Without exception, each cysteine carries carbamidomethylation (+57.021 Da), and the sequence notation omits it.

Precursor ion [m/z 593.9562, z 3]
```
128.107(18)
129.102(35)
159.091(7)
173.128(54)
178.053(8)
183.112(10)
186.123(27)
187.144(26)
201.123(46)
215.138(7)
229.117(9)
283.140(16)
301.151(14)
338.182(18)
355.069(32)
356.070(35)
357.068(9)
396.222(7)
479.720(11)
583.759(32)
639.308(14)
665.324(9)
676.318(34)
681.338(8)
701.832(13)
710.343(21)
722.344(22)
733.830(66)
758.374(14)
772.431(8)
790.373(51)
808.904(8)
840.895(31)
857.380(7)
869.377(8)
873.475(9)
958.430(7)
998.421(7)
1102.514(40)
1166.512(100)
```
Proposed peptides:
- VTIDGKPAEM(ox)GPTEYR	0.99
Modified residues: oxidation on M10 | Molecular formula: C76H122N20O27S | Monoisotopic mass: 1778.8509 Da | Error: -2.3 ppm | Explained intensity: 70% | Cleavages seen: 10 of 15 | Stretches of unproven order: G5-K6, P7-A8, P12-E14, Y15-R16
Interpreted peaks:
y10 1166.51
y13++ 733.83
a2 173.13
y14++ 790.37
b2 201.12
y10-CH4SO 1102.51
y12++ 676.32
y10++ 583.76
y15++ 840.90
int. GK 186.12
int. TI-CO 187.14
y6 722.34
y2 338.18
int. DGK 301.15
y14-CH4SO++ 758.37
y13-CH4SO++ 701.83
b2-H2O 183.11
y5 665.32
y7 869.38
y8 998.42
int. TI 215.14
Likely also present: LDTM(ox)ASDVYR/2 at m/z 593.77, with b2 229.12, y5 639.31, y6 710.34, y7 857.38, y8 958.43

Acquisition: Protein digestion was performed with trypsin. Note that the data were acquired on LTQ Orbitrap Elite with HCD fragmentation.